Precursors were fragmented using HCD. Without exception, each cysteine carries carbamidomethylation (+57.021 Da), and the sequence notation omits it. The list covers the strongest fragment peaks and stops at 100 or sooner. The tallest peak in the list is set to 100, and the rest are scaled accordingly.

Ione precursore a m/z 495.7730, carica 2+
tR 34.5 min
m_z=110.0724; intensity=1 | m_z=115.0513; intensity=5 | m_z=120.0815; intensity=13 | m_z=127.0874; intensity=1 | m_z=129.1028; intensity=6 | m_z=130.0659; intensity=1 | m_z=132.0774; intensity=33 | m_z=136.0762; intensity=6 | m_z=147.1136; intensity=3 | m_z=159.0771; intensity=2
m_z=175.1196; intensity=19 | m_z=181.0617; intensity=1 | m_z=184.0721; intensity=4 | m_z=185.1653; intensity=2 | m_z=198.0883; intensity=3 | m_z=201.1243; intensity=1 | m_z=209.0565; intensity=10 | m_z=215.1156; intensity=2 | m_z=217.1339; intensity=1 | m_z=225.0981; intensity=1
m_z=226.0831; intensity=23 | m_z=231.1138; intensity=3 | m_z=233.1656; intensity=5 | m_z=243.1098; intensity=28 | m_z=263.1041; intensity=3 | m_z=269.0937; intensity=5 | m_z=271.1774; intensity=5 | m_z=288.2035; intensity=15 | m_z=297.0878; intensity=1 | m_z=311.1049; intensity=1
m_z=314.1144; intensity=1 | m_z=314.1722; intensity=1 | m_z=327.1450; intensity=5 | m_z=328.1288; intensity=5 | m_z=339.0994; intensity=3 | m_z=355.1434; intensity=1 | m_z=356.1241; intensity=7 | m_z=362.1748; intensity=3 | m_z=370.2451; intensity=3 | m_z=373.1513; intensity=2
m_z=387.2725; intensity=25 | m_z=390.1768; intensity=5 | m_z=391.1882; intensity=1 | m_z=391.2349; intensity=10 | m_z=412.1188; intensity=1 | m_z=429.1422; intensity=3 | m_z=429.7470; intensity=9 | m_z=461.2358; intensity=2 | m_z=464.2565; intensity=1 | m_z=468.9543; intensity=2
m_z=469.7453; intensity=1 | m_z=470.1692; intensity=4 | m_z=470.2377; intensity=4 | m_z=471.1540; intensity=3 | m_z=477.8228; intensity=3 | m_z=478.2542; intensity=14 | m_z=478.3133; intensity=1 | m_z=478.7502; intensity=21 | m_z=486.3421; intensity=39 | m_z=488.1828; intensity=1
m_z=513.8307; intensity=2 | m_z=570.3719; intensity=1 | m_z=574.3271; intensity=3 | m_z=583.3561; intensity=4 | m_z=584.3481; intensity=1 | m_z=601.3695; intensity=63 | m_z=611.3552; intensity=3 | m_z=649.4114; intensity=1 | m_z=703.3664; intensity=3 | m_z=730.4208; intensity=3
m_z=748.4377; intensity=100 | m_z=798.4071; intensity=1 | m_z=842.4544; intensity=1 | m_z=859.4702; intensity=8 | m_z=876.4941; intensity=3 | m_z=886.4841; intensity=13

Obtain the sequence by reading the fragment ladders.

Precursor at m/z 495.7730 and 2+, hence neutral mass 989.531 Da.

y series from the C-terminal end, starting value H2O + H+ (19.018):
y1 175.1196: +156.1018 = R
y2 288.2035: +113.0839 = L/I
y3 387.2725: +99.0690 = V
y4 486.3421: +99.0696 = V
y5 601.3695: +115.0274 = D
y6 748.4377: +147.0682 = F
y7 876.4941: +128.0564 = Q
MH+ minus the last y ion: 114.04 = N

Take a proton (1.007) as the start and read the b series from the N-terminus:
b2 243.1098: +242.1025 = tentatively N + Q, order unknown
b3 390.1768: +147.0670 = F

The peptide in the match is NQFDVVIR, at 989.529 Da by calculation. The ladders do not distinguish L from I.

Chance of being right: 0.99
Peaks accounted for:
immonium F: 120.0815
y1: 175.1196
a2: 215.1156
b2-H2O: 225.0981
b2-NH3: 226.0831
b2: 243.1098
FD internal: 263.1041
y2-NH3: 271.1774
y2: 288.2035
DVV internal: 314.1722
FDV internal: 362.1748
y3-NH3: 370.2451
b3-NH3: 373.1513
y3: 387.2725
b3: 390.1768
y7-H2O++: 429.7470
y4: 486.3421
b4-NH3: 488.1828
y5-H2O: 583.3561
y5-NH3: 584.3481
y5: 601.3695
y6-H2O: 730.4208
y6: 748.4377
y7-NH3: 859.4702
y7: 876.4941